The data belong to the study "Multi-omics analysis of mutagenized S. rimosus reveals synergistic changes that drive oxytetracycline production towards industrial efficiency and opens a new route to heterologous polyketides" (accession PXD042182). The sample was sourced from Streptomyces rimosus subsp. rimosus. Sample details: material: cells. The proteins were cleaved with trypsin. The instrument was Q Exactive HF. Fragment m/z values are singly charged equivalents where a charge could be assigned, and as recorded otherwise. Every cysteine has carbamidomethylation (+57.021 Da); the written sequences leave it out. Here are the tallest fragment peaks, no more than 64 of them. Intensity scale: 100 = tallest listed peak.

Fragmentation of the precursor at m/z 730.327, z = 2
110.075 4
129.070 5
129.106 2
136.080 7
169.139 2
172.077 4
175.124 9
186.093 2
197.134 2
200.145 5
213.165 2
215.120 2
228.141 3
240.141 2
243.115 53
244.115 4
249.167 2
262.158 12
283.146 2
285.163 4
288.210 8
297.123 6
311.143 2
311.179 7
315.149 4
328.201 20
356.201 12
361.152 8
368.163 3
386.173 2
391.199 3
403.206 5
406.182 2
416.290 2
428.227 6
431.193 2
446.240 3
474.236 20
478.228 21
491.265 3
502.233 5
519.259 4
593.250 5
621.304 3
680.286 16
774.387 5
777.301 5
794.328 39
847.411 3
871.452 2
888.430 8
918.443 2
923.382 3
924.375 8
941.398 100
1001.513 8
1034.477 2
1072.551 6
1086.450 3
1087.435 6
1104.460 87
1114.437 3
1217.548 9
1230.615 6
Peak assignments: y8 (941.398), y9 (1104.460), y7 (794.328), y4 (478.228), y6 (680.286), y10 (1217.548), y8-NH3 (924.375), y9-NH3 (1087.435), y7-NH3 (777.301), y5 (593.250), b5-NH3 (502.233), b5 (519.259), a5 (491.265), y3 (391.199), y8-H2O (923.382), y9-H2O (1086.450)
Leading candidate: AGNLYFNSDSESR
Chance of being right: 99%
Mods: none
Calculated monoisotopic mass: 1458.6375 Da
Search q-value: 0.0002
From protein: FG-GAP repeat protein (SRIMR7_08830, A0ABY3YWD1)
Residues the ladder does not order: A1-N3, E11-R13